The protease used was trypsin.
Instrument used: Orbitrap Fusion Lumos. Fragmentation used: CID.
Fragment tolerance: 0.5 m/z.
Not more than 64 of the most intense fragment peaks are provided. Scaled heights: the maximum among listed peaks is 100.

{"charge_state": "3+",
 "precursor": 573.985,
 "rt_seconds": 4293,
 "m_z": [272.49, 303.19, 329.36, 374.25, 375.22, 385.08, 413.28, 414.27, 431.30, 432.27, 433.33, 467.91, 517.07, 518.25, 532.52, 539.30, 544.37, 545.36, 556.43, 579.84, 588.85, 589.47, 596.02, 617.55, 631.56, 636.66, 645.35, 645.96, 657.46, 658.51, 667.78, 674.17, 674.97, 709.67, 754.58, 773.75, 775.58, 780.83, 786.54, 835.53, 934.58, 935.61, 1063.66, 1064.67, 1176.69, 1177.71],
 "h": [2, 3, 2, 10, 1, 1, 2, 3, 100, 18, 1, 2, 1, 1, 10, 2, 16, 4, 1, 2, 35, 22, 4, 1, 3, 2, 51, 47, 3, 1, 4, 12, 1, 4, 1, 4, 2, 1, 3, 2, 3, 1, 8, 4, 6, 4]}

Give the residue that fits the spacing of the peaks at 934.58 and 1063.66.
The residue matching the gap of 129.08 is glutamate (E), residue mass 129.04.

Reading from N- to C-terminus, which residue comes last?
R, arginine.

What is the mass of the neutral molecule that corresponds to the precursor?
It is 1718.933 Da, since (m/z − 1.00728) × 3 gives that value.

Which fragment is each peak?
303.19: y2, 374.25: y3, 375.22: y3 13C, 414.27: y4-NH3, 431.30: y4, 432.27: y4 13C, 467.91: b9^2, 532.52: b10^2, 544.37: y5, 545.36: y5 13C, 588.85: b11^2, 596.02: y11-H2O^2, 631.56: b6-H2O, 645.35: b12^2, 657.46: y6, 658.51: y6 13C, 674.17: b13^2, 773.75: b15^2, 786.54: y7, 835.53: b8, 934.58: b9, 935.61: b9 13C, 1063.66: b10, 1064.67: b10 13C, 1176.69: b11, 1177.71: b11 13C

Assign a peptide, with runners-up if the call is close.
- VADLLHDAVEILGAQR (confident, 99%)

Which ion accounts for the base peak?
m/z: 431.30 | Ion: y4 | Description: the last 4 residues (GAQR), charge 1+